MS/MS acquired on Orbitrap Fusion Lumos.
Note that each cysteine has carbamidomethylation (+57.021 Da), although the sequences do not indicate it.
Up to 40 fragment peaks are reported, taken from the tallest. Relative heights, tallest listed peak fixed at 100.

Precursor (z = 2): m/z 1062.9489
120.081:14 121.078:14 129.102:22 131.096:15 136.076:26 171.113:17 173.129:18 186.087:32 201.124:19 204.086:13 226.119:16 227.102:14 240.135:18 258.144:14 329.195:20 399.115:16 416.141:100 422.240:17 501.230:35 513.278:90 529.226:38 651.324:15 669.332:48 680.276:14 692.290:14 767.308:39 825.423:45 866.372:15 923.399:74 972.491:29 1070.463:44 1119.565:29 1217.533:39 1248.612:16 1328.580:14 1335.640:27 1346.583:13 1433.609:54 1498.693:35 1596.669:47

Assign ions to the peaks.
m/z 329.195: y3 +GPR
m/z 513.278: y5 +PS
m/z 680.276: y6 +S(ph)
m/z 767.308: y7 +S
m/z 866.372: y8 +V
m/z 923.399: y9 +G
m/z 1070.463: y10 +F
m/z 1217.533: y11 +F
m/z 1346.583: y12 +E
m/z 1433.609: y13 +S
m/z 1596.669: y14 +Y
m/z 186.087: b2 +NA
m/z 416.141: b4 +DD
m/z 529.226: b5 +I
m/z 692.290: b6 +Y
m/z 669.332: y7-H3PO4
m/z 825.423: y9-H3PO4
m/z 972.491: y10-H3PO4
m/z 1119.565: y11-H3PO4
m/z 1248.612: y12-H3PO4
m/z 1335.640: y13-H3PO4
m/z 1498.693: y14-H3PO4
m/z 399.115: b4-NH3
m/z 501.230: a5
m/z 120.081: imm F
m/z 136.076: imm Y

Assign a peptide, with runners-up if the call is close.
NADDIYSEFFGVSS(ph)PSGPR (prob. 95%)